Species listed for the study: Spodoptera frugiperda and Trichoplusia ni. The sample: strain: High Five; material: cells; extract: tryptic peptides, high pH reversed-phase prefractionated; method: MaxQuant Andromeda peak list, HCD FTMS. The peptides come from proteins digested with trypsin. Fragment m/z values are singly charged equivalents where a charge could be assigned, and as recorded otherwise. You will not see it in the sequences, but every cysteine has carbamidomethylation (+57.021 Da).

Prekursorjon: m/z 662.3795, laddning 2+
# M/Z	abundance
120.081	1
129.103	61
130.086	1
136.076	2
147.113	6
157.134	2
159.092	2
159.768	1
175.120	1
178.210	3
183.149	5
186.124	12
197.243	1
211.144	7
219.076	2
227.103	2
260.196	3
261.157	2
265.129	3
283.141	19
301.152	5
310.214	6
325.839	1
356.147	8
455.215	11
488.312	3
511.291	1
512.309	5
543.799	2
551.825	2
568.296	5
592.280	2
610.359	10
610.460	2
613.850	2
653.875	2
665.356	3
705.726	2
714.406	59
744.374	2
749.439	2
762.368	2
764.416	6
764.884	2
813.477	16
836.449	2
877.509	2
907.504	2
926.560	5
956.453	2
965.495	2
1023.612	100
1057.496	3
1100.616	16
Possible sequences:
- DGKPLVPEEVLK - almost certain
Theoretical neutral mass: 1322.7446 Da
Error: -0.1 ppm
Matched intensity: 83%
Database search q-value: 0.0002
From protein: Nucleolar protein 14 homolog (LOC113495399, A0A7E5VNI8)
Position in protein: 342-353
Organism: Trichoplusia ni
Residues whose order the peaks leave open: D1-K3, P7-E8
Interpreted peaks: 129.103 = y1-H2O, 130.086 = y1-NH3, 147.113 = y1, 183.149 = int(PL-CO), 186.124 = int(GK), 211.144 = int(PL), 227.103 = int(PE), 260.196 = y2, 283.141 = b3-H2O, 301.152 = b3, 310.214 = int(PLV), 356.147 = int(PEE), 455.215 = int(VPEE), 488.312 = y4, 511.291 = b5, 512.309 = y9(2+), 568.296 = int(PEEVL), 610.359 = b6, 653.875 = precursor-NH3(2+), 665.356 = int(PLVPEE), 714.406 = y6, 813.477 = y7, 836.449 = b8, 926.560 = y8, 965.495 = b9, 1023.612 = y9